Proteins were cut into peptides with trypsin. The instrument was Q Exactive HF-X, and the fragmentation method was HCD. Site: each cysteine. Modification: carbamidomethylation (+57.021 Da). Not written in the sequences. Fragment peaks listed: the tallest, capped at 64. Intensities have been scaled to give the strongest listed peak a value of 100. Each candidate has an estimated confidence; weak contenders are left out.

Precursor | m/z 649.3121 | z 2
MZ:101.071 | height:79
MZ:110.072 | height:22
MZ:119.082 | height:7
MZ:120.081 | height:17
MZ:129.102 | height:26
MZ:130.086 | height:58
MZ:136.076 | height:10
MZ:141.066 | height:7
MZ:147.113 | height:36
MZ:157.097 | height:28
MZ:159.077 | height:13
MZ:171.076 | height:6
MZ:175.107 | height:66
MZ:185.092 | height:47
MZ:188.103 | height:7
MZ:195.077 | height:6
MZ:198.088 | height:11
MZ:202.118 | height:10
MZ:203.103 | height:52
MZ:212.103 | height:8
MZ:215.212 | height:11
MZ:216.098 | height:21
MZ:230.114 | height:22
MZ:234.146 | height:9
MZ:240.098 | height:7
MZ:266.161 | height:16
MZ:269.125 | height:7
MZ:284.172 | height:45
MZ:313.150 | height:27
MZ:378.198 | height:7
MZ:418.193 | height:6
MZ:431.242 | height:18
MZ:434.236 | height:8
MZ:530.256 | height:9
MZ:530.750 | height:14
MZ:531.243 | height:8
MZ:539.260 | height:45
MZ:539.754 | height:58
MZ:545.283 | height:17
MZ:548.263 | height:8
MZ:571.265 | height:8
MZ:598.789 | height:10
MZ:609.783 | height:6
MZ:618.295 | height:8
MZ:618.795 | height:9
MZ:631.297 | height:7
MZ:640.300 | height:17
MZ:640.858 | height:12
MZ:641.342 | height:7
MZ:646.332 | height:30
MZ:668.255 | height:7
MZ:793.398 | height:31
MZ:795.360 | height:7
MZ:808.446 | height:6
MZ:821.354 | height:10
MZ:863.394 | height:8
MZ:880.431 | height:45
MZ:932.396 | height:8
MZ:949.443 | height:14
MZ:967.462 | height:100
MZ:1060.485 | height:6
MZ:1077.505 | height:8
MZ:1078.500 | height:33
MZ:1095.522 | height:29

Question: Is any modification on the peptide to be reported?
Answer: No modifications to list.

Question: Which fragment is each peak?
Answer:
- y1+, 147.113
- y2+, 284.172
- y3+, 431.242
- y4+, 545.283
- y5+, 646.332
- y6+, 793.398
- y7+, 880.431
- y8+, 967.462
- y9+, 1095.522
- y9++, 548.263
- y10++, 598.789
- b2+, 203.103
- b4+, 418.193
- y1-H2O+, 129.102
- y1-NH3+, 130.086
- y2-H2O+, 266.161
- y9-H2O+, 1077.505
- y9-NH3+, 1078.500
- y9-H2O++, 539.260
- y9-NH3++, 539.754
- b2-H2O+, 185.092
- b3-H2O+, 313.150
- a2+, 175.107
- internal QS-CO, 188.103
- internal QS-H2O, 198.088
- internal TQ-CO, 202.118
- internal TQ-H2O, 212.103
- internal QS, 216.098
- internal TQ, 230.114
- imm(Q), 101.071
- imm(H), 110.072
- imm(F), 120.081

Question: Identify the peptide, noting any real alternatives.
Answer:
- TTQSSFTNFHK (prob. 0.99)